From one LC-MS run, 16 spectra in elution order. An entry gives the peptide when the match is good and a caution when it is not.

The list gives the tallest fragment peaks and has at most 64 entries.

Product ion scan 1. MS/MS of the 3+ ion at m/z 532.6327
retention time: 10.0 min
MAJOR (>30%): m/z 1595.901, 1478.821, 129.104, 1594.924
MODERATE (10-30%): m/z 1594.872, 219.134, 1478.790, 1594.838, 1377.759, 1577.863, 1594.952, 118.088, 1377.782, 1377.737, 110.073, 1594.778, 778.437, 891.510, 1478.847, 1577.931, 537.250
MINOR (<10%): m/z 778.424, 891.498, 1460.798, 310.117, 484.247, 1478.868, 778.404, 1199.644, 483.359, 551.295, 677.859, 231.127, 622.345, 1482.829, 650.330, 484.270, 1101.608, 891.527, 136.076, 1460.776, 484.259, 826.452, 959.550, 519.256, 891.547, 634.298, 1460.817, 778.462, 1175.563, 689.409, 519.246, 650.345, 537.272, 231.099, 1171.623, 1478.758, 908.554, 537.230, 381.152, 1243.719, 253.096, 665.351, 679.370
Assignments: y1+ +V at 118.088, y2+ +T at 219.134, y14++ at 677.859, b5+ at 551.295, b6+ +A at 622.345, b8+ +GV at 778.424, b9+ +L at 891.510, b14+ at 1377.759, b15+ +T at 1478.790, b15-H2O+ at 1460.776, immonium H at 110.073
Possible identities:
1. LKGDHAGVLKASAETV	0.90
Modifications: none
Share of listed intensity explained: 20%
Protein match: Fascin (FSCN1, Q16658)
Residues: 470-485

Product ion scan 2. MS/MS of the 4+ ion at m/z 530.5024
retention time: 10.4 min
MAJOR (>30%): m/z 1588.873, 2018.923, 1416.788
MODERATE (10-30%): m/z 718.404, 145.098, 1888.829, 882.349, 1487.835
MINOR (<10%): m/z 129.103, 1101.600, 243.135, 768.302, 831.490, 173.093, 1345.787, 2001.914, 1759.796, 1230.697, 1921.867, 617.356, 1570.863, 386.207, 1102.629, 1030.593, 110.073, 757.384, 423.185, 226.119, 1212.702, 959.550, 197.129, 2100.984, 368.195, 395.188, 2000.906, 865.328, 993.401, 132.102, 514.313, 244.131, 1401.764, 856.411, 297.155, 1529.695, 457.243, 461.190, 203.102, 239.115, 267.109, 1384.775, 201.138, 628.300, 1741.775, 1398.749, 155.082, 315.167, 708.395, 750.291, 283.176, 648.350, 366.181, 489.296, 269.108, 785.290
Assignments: y1+ +L at 132.102, y5+ at 628.300, y7+ +VE at 856.411, b2+ +VP at 197.129, y2-H2O+ at 243.135, y18-H2O+ at 2001.914, immonium H at 110.073
Possible identities:
1. VPGMHTEDNPGKVEHTEEL	0.60
2. something else	0.40

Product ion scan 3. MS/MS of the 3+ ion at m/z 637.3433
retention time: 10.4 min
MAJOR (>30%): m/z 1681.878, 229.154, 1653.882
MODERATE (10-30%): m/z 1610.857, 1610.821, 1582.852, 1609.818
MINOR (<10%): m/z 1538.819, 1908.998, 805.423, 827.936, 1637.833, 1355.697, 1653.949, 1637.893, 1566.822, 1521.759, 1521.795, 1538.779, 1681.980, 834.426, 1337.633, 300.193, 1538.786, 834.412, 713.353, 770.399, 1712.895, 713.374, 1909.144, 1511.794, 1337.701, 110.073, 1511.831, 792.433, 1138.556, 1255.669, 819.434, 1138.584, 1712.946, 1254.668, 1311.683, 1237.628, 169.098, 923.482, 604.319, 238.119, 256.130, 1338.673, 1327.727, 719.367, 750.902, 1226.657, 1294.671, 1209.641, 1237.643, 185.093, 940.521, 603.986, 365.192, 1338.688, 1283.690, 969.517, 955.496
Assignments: y2+ +PL at 229.154, y3+ +A at 300.193, b7+ at 713.353, b12+ at 1254.668, b13+ +T at 1355.697, b15++ +PS at 770.399, b16+ +A at 1610.821, b17+ +A at 1681.878, b9-NH3+ at 923.482, b11-NH3+ at 1138.556, b12-NH3+ at 1237.628, b13-H2O+ at 1337.701, b13-NH3+ at 1338.673, b15-H2O+ at 1521.759, a12+ at 1226.657, int. PA at 169.098, int. PS at 185.093, int. PSA-H2O at 238.119, int. PSA at 256.130, b12+ M+1 at 1255.669
Possible identities:
1. TPARASEARSQVTPSAAPL	0.90
Modifications: none
Share of listed intensity explained: 55%
Protein match: Low-density lipoprotein receptor-related protein 10 (LRP10, Q7Z4F1)
Residues: 571-589

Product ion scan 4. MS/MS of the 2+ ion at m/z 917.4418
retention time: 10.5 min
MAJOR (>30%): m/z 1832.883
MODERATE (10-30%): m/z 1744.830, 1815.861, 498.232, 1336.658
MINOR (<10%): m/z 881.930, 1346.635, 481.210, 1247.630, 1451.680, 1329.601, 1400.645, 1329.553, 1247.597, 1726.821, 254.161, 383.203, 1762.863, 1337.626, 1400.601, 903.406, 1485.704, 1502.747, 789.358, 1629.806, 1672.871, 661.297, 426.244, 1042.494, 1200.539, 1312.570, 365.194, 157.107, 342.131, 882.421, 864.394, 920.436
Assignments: y13+ at 1336.658, y14+ +D at 1451.680, b2+ +RP at 254.161, b3+ +E at 383.203, b4+ +D at 498.232, b5+ +Y at 661.297, b6+ +Q at 789.358, b8+ +GG at 903.406, b15+ at 1629.806, b16+ +D at 1744.830, b3-H2O+ at 365.194, b4-NH3+ at 481.210, b11-NH3+ at 1200.539, b12-NH3+ at 1329.601, b16-H2O+ at 1726.821, int. PED at 342.131
Possible identities:
1. RPEDYQGGRTGEAIVDA	0.99
Modifications: none
Share of listed intensity explained: 31%
Protein match: Protein disulfide-isomerase A6 (PDIA6, Q15084)
Residues: 110-126

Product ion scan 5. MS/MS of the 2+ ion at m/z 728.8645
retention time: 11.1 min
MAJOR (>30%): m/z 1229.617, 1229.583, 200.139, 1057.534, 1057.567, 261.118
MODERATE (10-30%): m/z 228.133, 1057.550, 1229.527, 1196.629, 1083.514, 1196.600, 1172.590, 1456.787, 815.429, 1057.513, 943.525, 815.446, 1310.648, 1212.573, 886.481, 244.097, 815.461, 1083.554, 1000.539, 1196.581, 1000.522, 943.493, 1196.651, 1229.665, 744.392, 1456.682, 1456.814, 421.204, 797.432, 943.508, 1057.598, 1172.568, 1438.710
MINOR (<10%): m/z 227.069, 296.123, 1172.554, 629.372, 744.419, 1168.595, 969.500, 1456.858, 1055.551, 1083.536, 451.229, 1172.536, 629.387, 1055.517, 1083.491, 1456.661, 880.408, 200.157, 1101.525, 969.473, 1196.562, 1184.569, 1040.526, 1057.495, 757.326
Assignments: y2+ +NQ at 261.118, y5+ +RVI at 629.372, y6+ +D at 744.392, y7+ +A at 815.429, y8+ +A at 886.481, y9+ +G at 943.493, y10+ +G at 1000.522, y11+ +G at 1057.534, y12+ +D at 1172.568, y13+ +G at 1229.583, b2+ +NI at 228.133, b12+ at 1083.514, b13+ +I at 1196.600, b14+ +N at 1310.648, y2-NH3+ at 244.097, y7-H2O+ at 797.432, y13-NH3+ at 1212.573, a2+ at 200.139, a12+ at 1055.517
Possible identities:
1. NIGDGGGAADRVINQ	0.99
Modifications: none
Share of listed intensity explained: 43%
Protein match: Transitional endoplasmic reticulum ATPase (VCP, P55072)
Residues: 589-603

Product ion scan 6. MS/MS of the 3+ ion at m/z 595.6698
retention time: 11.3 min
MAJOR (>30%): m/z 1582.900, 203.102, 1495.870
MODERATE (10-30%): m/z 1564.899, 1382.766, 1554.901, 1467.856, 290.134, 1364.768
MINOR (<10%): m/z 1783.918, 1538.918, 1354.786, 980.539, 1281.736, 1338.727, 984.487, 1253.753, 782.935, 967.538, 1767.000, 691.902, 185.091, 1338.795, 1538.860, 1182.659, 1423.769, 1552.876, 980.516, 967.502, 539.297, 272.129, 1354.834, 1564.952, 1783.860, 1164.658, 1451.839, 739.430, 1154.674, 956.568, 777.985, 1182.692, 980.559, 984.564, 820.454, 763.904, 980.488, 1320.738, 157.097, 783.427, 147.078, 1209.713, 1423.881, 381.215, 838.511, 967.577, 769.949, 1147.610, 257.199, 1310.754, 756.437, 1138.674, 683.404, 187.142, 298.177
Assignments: y3+ +SPS at 290.134, b2+ +TT at 203.102, b6+ at 756.437, b8+ +VE at 984.564, b10+ +PT at 1182.659, b11+ +V at 1281.736, b12+ +T at 1382.766, b12++ at 691.902, b13+ +I at 1495.870, b14+ +S at 1582.900, y3-H2O+ at 272.129, y8-H2O+ at 783.427, b2-H2O+ at 185.091, b3-H2O+ at 298.177, b6-NH3+ at 739.430, b8-NH3+ at 967.538, b10-H2O+ at 1164.658, b12-H2O+ at 1364.768, b14-H2O+ at 1564.899, b14-H2O++ at 782.935, a8+ at 956.568, a10+ at 1154.674, a12+ at 1354.786, a14+ at 1554.901
Possible identities:
1. TTLQRRVEPTVTISPS	0.99
Modifications: none
Share of listed intensity explained: 70%
Protein match: HLA class II histocompatibility antigen, DQ beta 1 chain (HLA-DQB1, P01920)
Residues: 121-136

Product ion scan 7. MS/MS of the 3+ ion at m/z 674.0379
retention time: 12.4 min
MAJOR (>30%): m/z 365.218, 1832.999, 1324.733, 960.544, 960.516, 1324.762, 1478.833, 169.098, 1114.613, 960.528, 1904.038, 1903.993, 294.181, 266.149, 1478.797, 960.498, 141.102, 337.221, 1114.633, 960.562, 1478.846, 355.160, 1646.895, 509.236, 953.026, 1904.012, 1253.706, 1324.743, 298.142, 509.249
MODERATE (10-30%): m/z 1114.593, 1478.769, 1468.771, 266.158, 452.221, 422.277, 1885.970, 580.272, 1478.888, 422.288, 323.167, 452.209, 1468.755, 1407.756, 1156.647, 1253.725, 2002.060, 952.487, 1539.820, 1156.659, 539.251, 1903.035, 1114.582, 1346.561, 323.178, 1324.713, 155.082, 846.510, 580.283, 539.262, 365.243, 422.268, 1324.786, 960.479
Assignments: y11+ at 952.487, b2+ +AP at 169.098, b3+ +P at 266.149, b4+ +V at 365.218, b15+ at 1324.733, b17+ +PG at 1478.797, b19+ +PA at 1646.895, b22+ +EGA at 1903.993, b22-H2O+ at 1885.970, a2+ at 141.102, a4+ at 337.221, int. PPV at 294.181, int. GPAE at 355.160, int. PPVK at 422.277, int. PGPAE at 452.209, int. PGPAEG at 509.236
Possible identities:
1. APPVPPVKPGAGAANPGPAEGAV-(-0.98)	0.90
Modifications: amidation on the C-terminus
Share of listed intensity explained: 33%
Protein match: Disintegrin and metalloproteinase domain-containing protein 8 (ADAM8, P78325)
Residues: 780-802

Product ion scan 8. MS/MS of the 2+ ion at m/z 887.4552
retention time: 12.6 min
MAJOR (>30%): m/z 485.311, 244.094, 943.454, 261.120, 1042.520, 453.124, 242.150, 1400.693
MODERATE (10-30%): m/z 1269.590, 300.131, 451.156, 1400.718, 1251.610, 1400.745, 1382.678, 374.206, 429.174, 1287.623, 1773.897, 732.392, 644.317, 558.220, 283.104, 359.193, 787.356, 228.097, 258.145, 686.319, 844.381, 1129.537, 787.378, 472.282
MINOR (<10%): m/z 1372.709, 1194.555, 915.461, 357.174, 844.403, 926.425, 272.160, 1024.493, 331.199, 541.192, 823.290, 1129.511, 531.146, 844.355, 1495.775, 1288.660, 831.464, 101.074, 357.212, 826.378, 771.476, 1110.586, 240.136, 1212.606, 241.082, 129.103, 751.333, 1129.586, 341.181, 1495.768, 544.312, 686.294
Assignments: y2+ +QN at 261.120, y3+ +I at 374.206, y5+ +GL at 544.312, y7+ +ST at 732.392, y8+ +V at 831.464, b7+ at 787.356, b8+ +G at 844.381, b9+ +V at 943.454, b10+ +V at 1042.520, b11+ +S at 1129.537, b13+ +TG at 1287.623, b13++ at 644.317, b14+ +L at 1400.693, y2-NH3+ at 244.094, y3-NH3+ at 357.174, b8-H2O+ at 826.378, b9-NH3+ at 926.425, b10-H2O+ at 1024.493, b12-H2O+ at 1212.606, b14-H2O+ at 1382.678, b15-H2O+ at 1495.775, a9+ at 915.461, a14+ at 1372.709, prec+ at 1773.897, int. EK-H2O at 240.136, int. IQ at 242.150, int. EK at 258.145, int. TGL at 272.160, int. STGL at 359.193
Possible identities:
1. NSQEEKAGVVSTGLIQN	0.99
Modifications: none
Share of listed intensity explained: 52%
Protein match: HLA class II histocompatibility antigen, DR beta 5 chain (HLA-DRB5, Q30154)
Residues: 163-179

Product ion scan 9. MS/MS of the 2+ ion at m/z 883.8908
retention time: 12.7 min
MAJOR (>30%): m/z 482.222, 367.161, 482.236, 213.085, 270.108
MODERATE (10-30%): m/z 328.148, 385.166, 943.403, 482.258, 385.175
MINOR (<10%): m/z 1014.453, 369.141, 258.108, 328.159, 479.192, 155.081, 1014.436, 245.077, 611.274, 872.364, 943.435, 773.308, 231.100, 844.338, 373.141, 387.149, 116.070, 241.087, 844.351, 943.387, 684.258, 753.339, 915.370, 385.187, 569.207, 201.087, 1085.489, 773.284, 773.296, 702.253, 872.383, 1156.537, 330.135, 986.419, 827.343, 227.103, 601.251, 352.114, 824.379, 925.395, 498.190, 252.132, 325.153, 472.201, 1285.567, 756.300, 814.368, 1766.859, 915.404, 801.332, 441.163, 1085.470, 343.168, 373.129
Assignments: y1+ +P at 116.070, y2+ +D at 231.100, y3+ +P at 328.148, y4+ +G at 385.175, y5+ +P at 482.222, y6+ +E at 611.274, y8+ +AA at 753.339, y9+ +A at 824.379, b4+ at 472.201, b5+ +E at 601.251, b7+ +EA at 801.332, b8+ +A at 872.364, b9+ +A at 943.403, b10+ +A at 1014.436, b11+ +A at 1085.470, b13+ +AE at 1285.567, y2-H2O+ at 213.085, y4-H2O+ at 367.161, b9-H2O+ at 925.395, a9+ at 915.404, int. PG at 155.081, int. EA at 201.087, int. EP at 227.103, int. DE at 245.077, int. PGP at 252.132, int. EQ at 258.108, int. GPD at 270.108, int. EQE-H2O at 369.141, int. EQE at 387.149
Possible identities:
1. VDEQEEAAAAAAEPGPDP	0.99
Modifications: none
Share of listed intensity explained: 60%
Protein match: Actin-related protein 2/3 complex subunit 5-like protein (ARPC5L, Q9BPX5)
Residues: 24-41

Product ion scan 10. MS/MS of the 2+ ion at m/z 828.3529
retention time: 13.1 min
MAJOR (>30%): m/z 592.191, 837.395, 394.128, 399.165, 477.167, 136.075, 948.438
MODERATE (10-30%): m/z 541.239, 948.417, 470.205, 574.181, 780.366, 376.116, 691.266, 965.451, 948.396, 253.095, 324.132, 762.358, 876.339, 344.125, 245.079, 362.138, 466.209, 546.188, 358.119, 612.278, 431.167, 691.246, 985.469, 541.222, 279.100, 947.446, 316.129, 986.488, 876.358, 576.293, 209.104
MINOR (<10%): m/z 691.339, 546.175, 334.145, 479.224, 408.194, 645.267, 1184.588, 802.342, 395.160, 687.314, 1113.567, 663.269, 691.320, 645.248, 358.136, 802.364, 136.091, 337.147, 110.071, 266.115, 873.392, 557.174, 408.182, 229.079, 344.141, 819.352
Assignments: y4+ at 399.165, y5+ +A at 470.205, y6+ +A at 541.239, y7+ +A at 612.278, y9+ +PA at 780.366, y10+ +G at 837.395, y11+ +Q at 965.451, b3+ +(-17.03)-QSY at 362.138, b4+ +D at 477.167, b5+ +D at 592.191, b6+ +V at 691.266, b8+ +QG at 876.339, y9-H2O+ at 762.358, y11-H2O+ at 947.446, y11-NH3+ at 948.417, b3-H2O+ at 344.125, b5-H2O+ at 574.181, a3+ at 334.145, a6+ at 663.269, prec-H2O++ at 819.352, int. AH at 209.104, int. HD at 253.095, int. YD at 279.100, int. AHD at 324.132, int. YDD at 394.128, immonium H at 110.071, immonium Y at 136.075
Possible identities:
1. (-17.03)-QSYDDVQGPAAAAHDAG	0.99
Modifications: cyclisation to pyroglutamate on the N-terminus
Share of listed intensity explained: 63%
Protein match: Cochlin (COCH, O43405)
Residues: 477-493

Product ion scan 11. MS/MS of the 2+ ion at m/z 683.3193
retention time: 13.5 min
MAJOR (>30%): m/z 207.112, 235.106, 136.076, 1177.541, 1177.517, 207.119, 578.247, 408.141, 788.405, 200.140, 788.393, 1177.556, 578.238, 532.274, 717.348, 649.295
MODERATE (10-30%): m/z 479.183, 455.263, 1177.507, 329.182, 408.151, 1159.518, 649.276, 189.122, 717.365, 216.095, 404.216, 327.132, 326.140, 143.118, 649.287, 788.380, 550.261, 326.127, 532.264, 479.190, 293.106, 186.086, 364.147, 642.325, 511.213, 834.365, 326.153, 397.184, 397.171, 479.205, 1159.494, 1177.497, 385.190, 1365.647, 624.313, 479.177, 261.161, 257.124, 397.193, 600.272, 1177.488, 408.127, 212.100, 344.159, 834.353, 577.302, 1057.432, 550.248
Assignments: y2+ +LG at 189.122, y5+ +TGG at 404.216, y6+ +Q at 532.274, y9+ +GGA at 717.348, y10+ +A at 788.393, b2+ +AY at 235.106, b3+ +E at 364.147, b4+ +D at 479.177, b5+ +V at 578.247, b6+ +A at 649.287, b9+ +GGA at 834.365, b13+ at 1177.517, y8-H2O+ at 642.325, b13-H2O+ at 1159.494, a2+ at 207.112, a5+ at 550.248, int. AGG at 186.086, int. GAQ at 257.124, int. TGGL at 329.182, int. QTGG at 344.159, int. YED at 408.141, immonium Y at 136.076
Possible identities:
1. AYEDVAGGAQTGGLG	0.99
Modifications: none
Share of listed intensity explained: 42%
Protein match: Tyrosine-protein phosphatase non-receptor type 18 (PTPN18, Q99952)
Residues: 425-439

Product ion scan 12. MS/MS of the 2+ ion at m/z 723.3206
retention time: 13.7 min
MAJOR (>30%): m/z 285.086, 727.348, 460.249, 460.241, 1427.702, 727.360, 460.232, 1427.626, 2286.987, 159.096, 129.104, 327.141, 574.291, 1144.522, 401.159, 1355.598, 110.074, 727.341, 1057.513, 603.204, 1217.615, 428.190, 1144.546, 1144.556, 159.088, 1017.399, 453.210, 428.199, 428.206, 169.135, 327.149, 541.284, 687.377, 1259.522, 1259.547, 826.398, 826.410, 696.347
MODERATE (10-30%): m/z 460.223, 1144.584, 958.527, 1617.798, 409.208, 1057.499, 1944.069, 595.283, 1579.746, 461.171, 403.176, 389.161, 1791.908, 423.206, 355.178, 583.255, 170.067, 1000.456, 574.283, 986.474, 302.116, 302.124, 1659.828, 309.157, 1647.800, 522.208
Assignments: y3+ +GHN at 327.141, y4+ +T at 428.190, y7+ +GEI at 727.341, y8+ +V at 826.410, y10+ +SS at 1000.456, y11+ +G at 1057.499, y12+ +S at 1144.522, y13+ +D at 1259.547, b2+ +WD at 302.116, immonium H at 110.074
Possible identities:
1. WDSGSSVGEITGHN	0.90
Modifications: none
Share of listed intensity explained: 15%
Protein match: WD repeat-containing protein 1 (WDR1, O75083)
Residues: 133-146

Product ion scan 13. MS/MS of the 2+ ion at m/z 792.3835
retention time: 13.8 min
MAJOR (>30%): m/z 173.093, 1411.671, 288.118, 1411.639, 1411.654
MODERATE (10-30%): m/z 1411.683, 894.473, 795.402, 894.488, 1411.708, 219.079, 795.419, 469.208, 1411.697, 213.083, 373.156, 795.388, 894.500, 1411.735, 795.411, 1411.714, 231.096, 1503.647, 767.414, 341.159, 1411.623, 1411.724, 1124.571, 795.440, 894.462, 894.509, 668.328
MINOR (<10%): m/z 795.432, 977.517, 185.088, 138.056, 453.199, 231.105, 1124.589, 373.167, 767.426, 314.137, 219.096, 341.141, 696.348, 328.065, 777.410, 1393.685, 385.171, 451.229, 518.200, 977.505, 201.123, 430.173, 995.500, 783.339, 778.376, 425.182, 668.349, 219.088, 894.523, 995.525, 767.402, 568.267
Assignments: y2+ +PG at 173.093, y3+ +D at 288.118, b5+ at 568.267, b8+ +GGL at 795.402, b9+ +V at 894.473, b10+ +T at 995.525, b11+ +E at 1124.571, b14+ +TAD at 1411.671, y4-H2O+ at 341.141, b8-NH3+ at 778.376, b10-H2O+ at 977.505, b14-H2O+ at 1393.685, int. TADP at 385.171, int. PQDQ at 469.208
Possible identities:
1. VPQDQGGLVTETADPG	0.90
Modifications: none
Share of listed intensity explained: 33%
Protein match: Lymphotoxin-beta (LTB, Q06643)
Residues: 47-62

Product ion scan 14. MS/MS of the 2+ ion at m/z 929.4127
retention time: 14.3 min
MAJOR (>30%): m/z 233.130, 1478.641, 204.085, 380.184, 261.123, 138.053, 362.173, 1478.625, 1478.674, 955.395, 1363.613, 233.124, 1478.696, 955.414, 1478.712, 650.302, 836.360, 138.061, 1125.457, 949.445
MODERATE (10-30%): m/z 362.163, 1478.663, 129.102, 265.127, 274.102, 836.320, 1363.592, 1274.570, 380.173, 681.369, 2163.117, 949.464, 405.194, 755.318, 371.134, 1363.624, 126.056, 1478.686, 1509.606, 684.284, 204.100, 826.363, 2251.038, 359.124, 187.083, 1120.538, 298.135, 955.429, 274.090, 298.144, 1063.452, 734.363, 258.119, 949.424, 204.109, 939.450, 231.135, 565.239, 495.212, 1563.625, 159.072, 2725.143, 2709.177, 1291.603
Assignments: y3+ +PYT at 380.184, y4+ +D at 495.212, b4+ at 359.124, b9+ at 949.424, b10+ +N at 1063.452, b13+ +TQA at 1363.613, b14+ +D at 1478.641, y3-H2O+ at 362.173, b12-H2O+ at 1274.570
Possible identities:
1. DAGDYKADINTQADPYT	0.90
Modifications: none
Share of listed intensity explained: 19%
Protein match: SLAM family member 5 (CD84, Q9UIB8)
Residues: 103-119

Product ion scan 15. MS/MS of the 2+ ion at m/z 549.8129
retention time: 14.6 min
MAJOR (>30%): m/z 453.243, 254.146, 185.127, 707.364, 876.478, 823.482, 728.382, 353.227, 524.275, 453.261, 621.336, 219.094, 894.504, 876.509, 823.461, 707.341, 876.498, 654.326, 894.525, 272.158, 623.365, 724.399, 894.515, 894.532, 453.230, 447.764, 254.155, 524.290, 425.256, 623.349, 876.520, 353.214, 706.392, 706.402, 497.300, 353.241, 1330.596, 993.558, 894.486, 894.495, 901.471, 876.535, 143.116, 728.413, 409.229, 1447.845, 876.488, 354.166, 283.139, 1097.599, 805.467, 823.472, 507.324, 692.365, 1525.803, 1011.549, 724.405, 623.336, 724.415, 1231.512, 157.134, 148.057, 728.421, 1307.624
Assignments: y9+ at 728.382, b2+ +LA at 185.127, b3+ +S at 272.158, b9+ at 724.399, b10+ +V at 823.472, b11+ +A at 894.504, b12+ +V at 993.558, b3-H2O+ at 254.146, b4-H2O+ at 353.214, b9-H2O+ at 706.392, b10-H2O+ at 805.467, b11-H2O+ at 876.498, a2+ at 157.134, int. PAGG at 283.139, int. PAGGAV at 453.243
Possible identities:
1. LASVPAGGAVAVS	0.99
Modifications: none
Share of listed intensity explained: 26%
Protein match: Large ribosomal subunit protein P2 (RPLP2, P05387)
Residues: 62-74

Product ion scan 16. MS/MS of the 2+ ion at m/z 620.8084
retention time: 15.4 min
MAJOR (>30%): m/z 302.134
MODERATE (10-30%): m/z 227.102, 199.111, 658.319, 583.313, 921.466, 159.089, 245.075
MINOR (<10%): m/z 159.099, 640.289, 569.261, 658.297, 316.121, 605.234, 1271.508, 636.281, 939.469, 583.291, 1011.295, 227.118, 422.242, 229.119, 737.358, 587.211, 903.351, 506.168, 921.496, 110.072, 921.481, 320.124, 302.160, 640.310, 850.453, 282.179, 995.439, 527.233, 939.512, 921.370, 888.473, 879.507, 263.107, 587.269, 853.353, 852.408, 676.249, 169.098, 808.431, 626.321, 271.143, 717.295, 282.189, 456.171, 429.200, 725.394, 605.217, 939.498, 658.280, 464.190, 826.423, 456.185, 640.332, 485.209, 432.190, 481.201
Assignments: y3+ +PEG at 302.134, y6+ +PAI at 583.313, b2+ +LD at 229.119, b4+ +EA at 429.200, b6+ +AS at 587.269, b7+ +A at 658.297, b10+ +PAI at 939.469, b6-H2O+ at 569.261, b7-H2O+ at 640.289, b8-H2O+ at 737.358, b10-H2O+ at 921.466
Possible identities:
1. LDEAASAPAIPEG	0.90
Modifications: none
Share of listed intensity explained: 35%
Protein match: Charged multivesicular body protein 5 (CHMP5, Q9NZZ3)
Residues: 183-195

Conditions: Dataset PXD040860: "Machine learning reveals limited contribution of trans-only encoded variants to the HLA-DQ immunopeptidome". The sample is from Homo sapiens. Sample conditions: run type: fraction series; strain: IHW09090; material: HLA-homozygous B lymphoblastoid cells; medium: RPMI with 15% fetal bovine serum and sodium pyruvate; extract: HLA-DQ-bound peptides (SPVL3 antibody affinity eluate); fraction: RP-HPLC fraction 18. No protease was added before measurement. Instrument for these spectra: TripleTOF 5600.